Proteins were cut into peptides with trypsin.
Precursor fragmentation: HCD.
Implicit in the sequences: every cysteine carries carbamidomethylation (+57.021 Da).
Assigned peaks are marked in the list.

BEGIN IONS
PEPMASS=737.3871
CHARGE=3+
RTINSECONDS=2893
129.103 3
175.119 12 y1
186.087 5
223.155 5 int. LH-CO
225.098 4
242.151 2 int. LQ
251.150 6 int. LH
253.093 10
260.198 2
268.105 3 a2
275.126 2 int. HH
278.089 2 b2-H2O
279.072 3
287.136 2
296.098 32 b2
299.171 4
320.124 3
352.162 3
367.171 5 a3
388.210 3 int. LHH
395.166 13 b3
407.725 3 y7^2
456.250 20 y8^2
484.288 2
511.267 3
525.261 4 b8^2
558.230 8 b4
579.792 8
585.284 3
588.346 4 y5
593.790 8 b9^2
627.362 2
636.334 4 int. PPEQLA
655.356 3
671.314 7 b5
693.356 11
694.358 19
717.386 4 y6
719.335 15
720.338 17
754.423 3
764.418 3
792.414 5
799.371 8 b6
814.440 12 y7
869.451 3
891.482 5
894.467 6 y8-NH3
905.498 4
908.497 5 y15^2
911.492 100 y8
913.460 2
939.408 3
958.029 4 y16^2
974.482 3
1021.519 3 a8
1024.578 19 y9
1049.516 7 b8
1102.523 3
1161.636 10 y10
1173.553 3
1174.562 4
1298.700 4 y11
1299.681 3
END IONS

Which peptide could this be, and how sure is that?
[+43.0058]-DHVYLQLHHLPPEQLATR
Chance of being right: 99%

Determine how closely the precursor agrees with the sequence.
We calculate m/z 737.3870, so the error is +0.1 ppm.

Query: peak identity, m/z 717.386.
The peak at m/z 717.386 is assigned to y6, which represents the last 6 residues (EQLATR), charge 1+.

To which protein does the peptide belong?
Succinate dehydrogenase [ubiquinone] flavoprotein subunit, mitochondrial (SDHA, P31040), residues 362 to 379.